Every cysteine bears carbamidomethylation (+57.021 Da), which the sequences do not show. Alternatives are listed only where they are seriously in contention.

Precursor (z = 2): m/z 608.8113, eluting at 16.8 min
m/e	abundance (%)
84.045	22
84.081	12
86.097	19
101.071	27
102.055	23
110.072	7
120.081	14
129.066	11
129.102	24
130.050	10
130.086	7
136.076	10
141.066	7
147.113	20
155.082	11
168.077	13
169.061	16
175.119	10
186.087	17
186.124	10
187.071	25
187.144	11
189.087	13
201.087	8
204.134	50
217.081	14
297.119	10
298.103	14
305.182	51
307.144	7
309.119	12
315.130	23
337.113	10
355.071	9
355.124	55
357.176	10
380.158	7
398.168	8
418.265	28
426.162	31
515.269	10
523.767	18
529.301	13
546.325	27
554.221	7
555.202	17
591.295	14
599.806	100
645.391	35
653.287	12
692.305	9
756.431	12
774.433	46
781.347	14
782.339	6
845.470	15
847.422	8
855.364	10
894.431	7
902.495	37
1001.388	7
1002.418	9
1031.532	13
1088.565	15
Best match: QGEGAEVQLTGK
Conf.: 0.99
Chemical formula: C50H85N15O20
Monoisotopic mass: 1215.6095 Da
Error: -1.2 ppm
Cleavages seen: 11 of 11
Organism: Homo sapiens
Precursor neutral mass: 1215.608 Da
Residues the ladder does not order: none
Identified fragments: Imm-E-H2O at 84.045; Imm-K-NH3 at 84.081; Imm-L/I at 86.097; a1 at 101.071; Imm-E at 102.055; internal-GA at 129.066; y1-H2O at 129.102; y1-NH3 at 130.086; y1 at 147.113; b2-H2O at 168.077; b2-NH3 at 169.061; b2 at 186.087; y2-H2O at 186.124; internal-GE at 187.071; internal-AE at 201.087; y2 at 204.134; b3-H2O at 297.119; b3-NH3 at 298.103; y3 at 305.182; b3 at 315.130; b4-NH3 at 355.124; internal-EVQ at 357.176; y4 at 418.265; b5-NH3 at 426.162; y5-NH3 at 529.301; y5 at 546.325; b6-H2O at 554.221; b6-NH3 at 555.202; prec-H2O(2+) at 599.806; y6 at 645.391; b7-H2O at 653.287; y7-H2O at 756.431; y7 at 774.433; b8-H2O at 781.347; b8-NH3 at 782.339; y8 at 845.470; b9-H2O at 894.431; y9 at 902.495; y10 at 1031.532; y11 at 1088.565

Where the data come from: Sample: Homo sapiens. Sample conditions: run type: fraction series; strain: Hep3B; material: cells; health: hepatocellular carcinoma; method: Q Exactive, data-dependent LC-MS/MS; fraction: fraction 16. Fragmentation type: HCD.